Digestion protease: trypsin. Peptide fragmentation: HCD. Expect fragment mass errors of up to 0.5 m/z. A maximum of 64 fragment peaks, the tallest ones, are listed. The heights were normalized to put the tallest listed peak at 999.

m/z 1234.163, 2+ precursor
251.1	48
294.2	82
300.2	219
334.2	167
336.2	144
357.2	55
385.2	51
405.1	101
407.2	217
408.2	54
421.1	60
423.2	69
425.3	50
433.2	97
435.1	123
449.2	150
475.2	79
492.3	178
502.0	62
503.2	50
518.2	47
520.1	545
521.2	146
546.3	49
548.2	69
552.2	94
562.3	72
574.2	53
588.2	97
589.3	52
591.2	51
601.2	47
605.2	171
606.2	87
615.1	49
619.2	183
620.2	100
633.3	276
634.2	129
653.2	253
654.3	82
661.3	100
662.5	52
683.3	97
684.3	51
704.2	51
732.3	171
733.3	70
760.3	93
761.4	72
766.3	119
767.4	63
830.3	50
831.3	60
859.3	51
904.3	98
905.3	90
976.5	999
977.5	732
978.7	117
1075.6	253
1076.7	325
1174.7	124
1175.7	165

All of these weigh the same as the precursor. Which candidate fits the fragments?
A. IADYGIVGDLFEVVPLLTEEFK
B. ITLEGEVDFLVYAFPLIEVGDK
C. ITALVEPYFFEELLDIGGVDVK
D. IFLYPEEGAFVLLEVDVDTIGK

Pick A, IADYGIVGDLFEVVPLLTEEFK. Ion matches (b and y): 13 for A, 2 for B, 1 for C and 3 for D.

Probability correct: 90%
Marked peaks: 294.2 = y2, 423.2 = y3, 552.2 = y4, 653.2 = y5, 766.3 = y6, 976.5 = y8, 1075.6 = y9, 1174.7 = y10, 300.2 = b3, 520.1 = b5, 633.3 = b6, 732.3 = b7, 904.3 = b9, 405.1 = y3-H2O, 615.1 = b6-H2O, 435.1 = a4, 492.3 = a5, 605.2 = a6, 521.2 = b5 isotope, 634.2 = b6 isotope, 654.3 = y5 isotope, 733.3 = b7 isotope, 767.4 = y6 isotope, 977.5 = y8 isotope